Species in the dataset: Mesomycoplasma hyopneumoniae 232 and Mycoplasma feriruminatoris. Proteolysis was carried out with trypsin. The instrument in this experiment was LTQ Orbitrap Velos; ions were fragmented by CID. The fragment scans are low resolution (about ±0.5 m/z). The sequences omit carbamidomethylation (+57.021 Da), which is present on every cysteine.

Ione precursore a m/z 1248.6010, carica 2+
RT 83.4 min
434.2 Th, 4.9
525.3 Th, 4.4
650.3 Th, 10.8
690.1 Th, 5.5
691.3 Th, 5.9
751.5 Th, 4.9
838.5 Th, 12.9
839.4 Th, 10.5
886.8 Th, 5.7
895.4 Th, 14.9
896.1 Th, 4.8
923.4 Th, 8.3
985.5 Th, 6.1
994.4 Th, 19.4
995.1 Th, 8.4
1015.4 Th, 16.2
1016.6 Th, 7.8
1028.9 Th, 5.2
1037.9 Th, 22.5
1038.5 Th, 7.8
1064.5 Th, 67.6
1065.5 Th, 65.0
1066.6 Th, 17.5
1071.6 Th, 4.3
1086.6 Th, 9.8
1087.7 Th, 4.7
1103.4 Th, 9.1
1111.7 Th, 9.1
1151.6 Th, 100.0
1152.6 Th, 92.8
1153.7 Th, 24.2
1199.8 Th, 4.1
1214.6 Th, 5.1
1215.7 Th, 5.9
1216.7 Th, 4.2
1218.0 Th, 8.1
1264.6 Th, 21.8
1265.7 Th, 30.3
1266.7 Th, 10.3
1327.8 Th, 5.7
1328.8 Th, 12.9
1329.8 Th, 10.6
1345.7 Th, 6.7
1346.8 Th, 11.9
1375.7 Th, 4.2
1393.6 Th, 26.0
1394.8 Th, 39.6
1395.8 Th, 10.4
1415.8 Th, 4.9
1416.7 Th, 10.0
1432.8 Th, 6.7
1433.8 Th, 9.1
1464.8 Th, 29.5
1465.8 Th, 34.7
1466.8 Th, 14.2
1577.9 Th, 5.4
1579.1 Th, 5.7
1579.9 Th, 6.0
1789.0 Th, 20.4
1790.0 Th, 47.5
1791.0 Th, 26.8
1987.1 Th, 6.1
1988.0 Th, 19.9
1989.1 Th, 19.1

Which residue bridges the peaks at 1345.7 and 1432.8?
The distance between the peaks is 87.1, which fits the residue mass of serine (S), 87.0.

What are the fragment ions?
434.2 y4; 650.3 y6; 691.3 b6-NH3; 751.5 y7; 838.5 y8; 895.4 y17^2+; 994.4 y19^2+; 1015.4 b9-NH3; 1016.6 b9-NH3 13C; 1037.9 y20^2+; 1064.5 y10; 1086.6 b10-NH3; 1087.7 b10-NH3 13C; 1103.4 b10; 1151.6 y11; 1214.6 b11-H2O; 1215.7 b11-NH3; 1216.7 b11-NH3 13C; 1264.6 y12; 1327.8 b12-H2O; 1345.7 b12; 1375.7 y13-H2O; 1393.6 y13; 1415.8 b13-NH3; 1432.8 b13; 1464.8 y14; 1577.9 y15; 1579.1 y15 13C; 1789.0 y17; 1987.1 y19

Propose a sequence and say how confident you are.
QFFSPTPNLAEISPESTSETSAR (confident)

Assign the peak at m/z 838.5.
The ion y8 gives the peak at m/z 838.5; it corresponds to the last 8 residues (STSETSAR), charge 1+.